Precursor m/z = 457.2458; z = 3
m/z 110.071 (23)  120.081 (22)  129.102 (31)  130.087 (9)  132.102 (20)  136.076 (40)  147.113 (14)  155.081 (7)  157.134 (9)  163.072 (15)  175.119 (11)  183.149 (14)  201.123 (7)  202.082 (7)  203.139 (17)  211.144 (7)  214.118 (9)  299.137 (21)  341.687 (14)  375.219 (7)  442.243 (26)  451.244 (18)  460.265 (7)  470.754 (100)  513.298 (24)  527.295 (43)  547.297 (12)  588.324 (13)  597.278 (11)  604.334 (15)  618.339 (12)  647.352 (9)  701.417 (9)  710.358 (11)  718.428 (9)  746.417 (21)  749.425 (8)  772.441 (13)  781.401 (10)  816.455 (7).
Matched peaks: imm H at 110.071, imm F at 120.081, internal PG at 155.081, y2 at 163.072, internal LP-CO at 183.149, y3-H2O at 202.082, internal LP at 211.144, y4-H2O at 299.137, b7++ at 442.243, precursor-H2O+++ at 451.244, b8++ at 470.754, b9++ at 527.295, b11++ at 604.334, b5 at 647.352, a6 at 718.428, b6 at 746.417
Peptide call: TRELFVHGLPGSG
Confidence in the match: high
Mods: none; Elemental formula: C61H96N18O18; Calculated monoisotopic mass: 1368.7150 Da; Bonds covered: 6 of 12; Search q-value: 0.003; Precursor neutral mass: 1368.716 Da; Peptide ends: one end was not made by the enzyme

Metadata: Synthetic tryptic peptides representing human proteins were made in pools of about 1,000 peptides and measured by LC-MS/MS. Runs differ by peptide pool and by fragmentation method (HCD, CID, ETD, EThCD), to build a spectral library for deep-learning spectrum prediction. Recorded for this sample: run type: standard; material: synthetic tryptic peptide pool. Instrument: Orbitrap Fusion ETD; fragmentation: HCD. Source: synthetic peptides.